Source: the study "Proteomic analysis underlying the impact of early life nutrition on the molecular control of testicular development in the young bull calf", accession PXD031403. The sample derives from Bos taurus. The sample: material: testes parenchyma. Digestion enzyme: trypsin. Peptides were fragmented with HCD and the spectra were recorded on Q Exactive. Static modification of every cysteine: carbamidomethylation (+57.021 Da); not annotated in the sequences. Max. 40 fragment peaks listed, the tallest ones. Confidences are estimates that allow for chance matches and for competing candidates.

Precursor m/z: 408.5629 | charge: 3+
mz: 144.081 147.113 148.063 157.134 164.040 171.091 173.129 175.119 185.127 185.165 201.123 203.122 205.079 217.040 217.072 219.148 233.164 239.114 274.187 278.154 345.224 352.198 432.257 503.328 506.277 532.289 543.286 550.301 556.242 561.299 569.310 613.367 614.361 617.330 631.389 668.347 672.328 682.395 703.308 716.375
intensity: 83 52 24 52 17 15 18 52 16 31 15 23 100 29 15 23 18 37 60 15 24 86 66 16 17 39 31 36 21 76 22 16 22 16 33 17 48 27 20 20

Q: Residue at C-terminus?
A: Residue: arginine (R).

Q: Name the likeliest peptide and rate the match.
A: THLPTIESAVR - very strong, 99%

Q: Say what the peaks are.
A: 175.119 is y_1+, 274.187 is y_2+, 345.224 is y_3+, 432.257 is y_4+, 561.299 is y_5+, 239.114 is b_2+, 352.198 is b_3+, 550.301 is b_5+, 543.286 is y_5-H2O+, 532.289 is b_5-H2O+

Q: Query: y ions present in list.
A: y1, y2, y3, y4 and y5.

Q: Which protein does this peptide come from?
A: IKBKB interacting protein (IKBIP, A0AAA9RXF3), residues 289 to 299.